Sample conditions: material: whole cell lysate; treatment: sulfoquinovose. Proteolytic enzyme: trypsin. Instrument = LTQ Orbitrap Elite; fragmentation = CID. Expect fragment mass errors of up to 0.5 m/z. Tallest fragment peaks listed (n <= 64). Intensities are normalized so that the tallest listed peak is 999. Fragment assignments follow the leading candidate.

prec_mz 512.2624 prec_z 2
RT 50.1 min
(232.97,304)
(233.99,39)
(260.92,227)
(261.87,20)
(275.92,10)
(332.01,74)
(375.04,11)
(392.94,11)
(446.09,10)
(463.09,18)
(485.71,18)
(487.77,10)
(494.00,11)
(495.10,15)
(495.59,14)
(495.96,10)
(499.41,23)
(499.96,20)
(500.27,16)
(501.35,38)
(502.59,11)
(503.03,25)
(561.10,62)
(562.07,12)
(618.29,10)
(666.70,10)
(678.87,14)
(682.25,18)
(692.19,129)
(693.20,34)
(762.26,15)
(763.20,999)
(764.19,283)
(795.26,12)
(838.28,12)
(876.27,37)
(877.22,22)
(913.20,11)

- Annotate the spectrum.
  [(561.10, "y5"), (692.19, "y6 +M"), (763.20, "y7 +A"), (876.27, "y8 +L"), (260.92, "b2 +FL"), (332.01, "b3 +A"), (877.22, "b8"), (232.97, "a2"), (503.03, "prec-H2O²⁺"), (562.07, "y5 iso1"), (693.20, "y6 iso1"), (764.19, "y7 iso1")]

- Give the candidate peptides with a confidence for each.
  FLAMDAVEK (firm)